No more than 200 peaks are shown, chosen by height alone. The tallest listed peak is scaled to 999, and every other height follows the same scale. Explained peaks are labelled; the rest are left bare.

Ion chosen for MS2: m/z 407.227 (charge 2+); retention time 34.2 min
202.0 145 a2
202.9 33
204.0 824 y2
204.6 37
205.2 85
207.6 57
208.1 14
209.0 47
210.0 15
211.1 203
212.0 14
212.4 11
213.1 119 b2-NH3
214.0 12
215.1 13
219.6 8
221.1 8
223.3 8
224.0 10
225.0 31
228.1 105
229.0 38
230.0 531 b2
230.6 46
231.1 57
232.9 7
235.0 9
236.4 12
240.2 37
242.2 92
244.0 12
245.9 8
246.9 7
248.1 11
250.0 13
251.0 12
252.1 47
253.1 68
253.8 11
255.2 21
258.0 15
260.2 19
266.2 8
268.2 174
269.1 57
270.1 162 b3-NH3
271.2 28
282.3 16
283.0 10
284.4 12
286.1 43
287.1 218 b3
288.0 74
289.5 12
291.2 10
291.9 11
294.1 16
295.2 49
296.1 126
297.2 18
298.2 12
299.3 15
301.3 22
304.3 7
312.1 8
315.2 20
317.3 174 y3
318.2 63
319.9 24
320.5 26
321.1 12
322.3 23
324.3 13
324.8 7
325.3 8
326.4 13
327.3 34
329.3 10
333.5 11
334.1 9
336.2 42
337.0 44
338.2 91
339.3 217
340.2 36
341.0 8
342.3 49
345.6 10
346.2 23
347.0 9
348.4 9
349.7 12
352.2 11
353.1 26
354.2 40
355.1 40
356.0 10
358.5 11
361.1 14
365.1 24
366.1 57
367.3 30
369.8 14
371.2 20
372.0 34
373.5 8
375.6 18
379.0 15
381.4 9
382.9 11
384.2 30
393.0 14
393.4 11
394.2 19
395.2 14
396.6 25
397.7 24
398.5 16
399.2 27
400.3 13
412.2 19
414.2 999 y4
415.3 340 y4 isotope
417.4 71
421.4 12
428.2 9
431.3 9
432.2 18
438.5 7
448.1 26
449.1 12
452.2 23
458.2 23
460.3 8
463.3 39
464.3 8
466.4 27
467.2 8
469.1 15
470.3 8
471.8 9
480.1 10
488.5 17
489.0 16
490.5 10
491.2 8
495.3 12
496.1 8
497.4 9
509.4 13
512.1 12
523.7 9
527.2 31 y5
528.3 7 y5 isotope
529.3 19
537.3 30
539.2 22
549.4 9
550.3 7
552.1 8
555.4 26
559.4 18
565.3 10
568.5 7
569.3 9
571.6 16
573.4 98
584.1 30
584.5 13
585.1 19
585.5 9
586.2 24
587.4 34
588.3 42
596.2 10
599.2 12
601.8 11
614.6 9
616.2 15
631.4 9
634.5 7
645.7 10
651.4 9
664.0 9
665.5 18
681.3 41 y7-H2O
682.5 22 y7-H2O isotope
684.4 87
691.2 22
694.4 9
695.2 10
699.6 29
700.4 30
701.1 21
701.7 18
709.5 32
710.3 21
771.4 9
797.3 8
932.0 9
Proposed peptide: NDGIPLKG
Assignment confidence: firm
PTMs: none | Calculated mass: 812.4392 Da | Share of listed intensity explained: 43% | Bonds covered: 5 of 7 | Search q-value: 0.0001 | Measured neutral mass: 812.439 Da | Order not fixed by the main ion series: N1-D2, K7-G8

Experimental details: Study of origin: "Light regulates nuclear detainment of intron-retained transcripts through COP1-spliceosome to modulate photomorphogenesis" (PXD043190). The sample was taken from Arabidopsis thaliana. Conditions of this sample: genotype: DCS5 overexpression (YFP tag); treatment: immunoprecipitation bait DCS5 (YFP tag). The protease used was trypsin. Spectra were recorded on Orbitrap Fusion using HCD fragmentation. Fragment m/z values are accurate only to about 0.5.